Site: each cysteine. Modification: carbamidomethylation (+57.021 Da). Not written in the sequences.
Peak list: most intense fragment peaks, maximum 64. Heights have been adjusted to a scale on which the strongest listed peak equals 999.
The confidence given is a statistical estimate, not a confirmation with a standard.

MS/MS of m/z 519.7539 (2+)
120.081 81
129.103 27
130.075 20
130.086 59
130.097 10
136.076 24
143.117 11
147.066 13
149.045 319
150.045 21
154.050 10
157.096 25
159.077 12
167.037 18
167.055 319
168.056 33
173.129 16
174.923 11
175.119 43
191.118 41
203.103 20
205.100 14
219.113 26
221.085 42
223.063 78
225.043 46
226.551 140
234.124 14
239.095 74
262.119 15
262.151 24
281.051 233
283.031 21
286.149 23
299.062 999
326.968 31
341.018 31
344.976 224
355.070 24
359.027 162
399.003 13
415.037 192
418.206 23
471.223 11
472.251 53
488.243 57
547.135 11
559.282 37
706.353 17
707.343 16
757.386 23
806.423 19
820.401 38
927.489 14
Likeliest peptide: AFNFAPESR (confidence 0.90)
Mods: none
Theoretical neutral mass: 1037.4930 Da
Matched intensity: 10%
Neutral mass: 1037.493 Da
Assigned peaks: 120.08 imm(F) | 488.24 y4 | 175.12 y1 | 191.12 a2 | 820.40 y7 | 559.28 y5 | 219.11 b2 | 262.15 y2 | 706.35 y6 | 471.22 y4-NH3

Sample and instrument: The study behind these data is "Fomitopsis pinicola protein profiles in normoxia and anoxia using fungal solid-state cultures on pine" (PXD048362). The sample comes from Fomitopsis pinicola. The enzyme used for digestion was trypsin. The spectra were recorded on Orbitrap Exploris 480.